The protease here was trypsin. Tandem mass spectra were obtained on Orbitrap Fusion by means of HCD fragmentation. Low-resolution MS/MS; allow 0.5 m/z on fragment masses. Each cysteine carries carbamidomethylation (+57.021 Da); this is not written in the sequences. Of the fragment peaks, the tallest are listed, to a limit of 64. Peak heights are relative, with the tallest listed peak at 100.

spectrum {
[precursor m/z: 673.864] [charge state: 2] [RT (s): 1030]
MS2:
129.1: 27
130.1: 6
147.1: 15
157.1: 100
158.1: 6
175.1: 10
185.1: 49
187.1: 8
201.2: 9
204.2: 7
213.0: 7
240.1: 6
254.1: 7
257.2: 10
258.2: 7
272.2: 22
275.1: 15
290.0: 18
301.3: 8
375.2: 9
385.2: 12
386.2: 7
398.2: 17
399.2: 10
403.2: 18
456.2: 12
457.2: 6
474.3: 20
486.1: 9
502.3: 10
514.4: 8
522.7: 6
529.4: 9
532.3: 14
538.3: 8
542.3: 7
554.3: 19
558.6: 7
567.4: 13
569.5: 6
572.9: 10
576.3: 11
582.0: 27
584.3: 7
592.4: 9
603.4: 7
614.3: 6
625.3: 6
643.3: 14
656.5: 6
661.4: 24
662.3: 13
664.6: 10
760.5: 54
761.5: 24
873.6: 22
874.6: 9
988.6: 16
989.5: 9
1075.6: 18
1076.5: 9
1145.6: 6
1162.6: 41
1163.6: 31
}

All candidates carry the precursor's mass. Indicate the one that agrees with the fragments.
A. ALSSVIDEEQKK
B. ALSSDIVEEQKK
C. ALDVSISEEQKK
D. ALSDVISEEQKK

Option: B; peptide: ALSSDIVEEQKK.

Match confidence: 99%
Interpreted peaks:
129.1	y1-H2O
147.1	y1
157.1	a2
185.1	b2
254.1	b3-H2O
257.2	y2-H2O
272.2	b3
385.2	y3-H2O
403.2	y3
456.2	b5-H2O
474.3	b5
514.4	y4-H2O
529.4	y9-H2O^2
532.3	y4
538.3	y9^2
582.0	y10^2
643.3	y5-H2O
661.4	y5
662.3	y5+i
760.5	y6
761.5	y6+i
873.6	y7
874.6	y7+i
988.6	y8
989.5	y8+i
1075.6	y9
1076.5	y9+i
1145.6	y10-NH3
1162.6	y10
1163.6	y10+i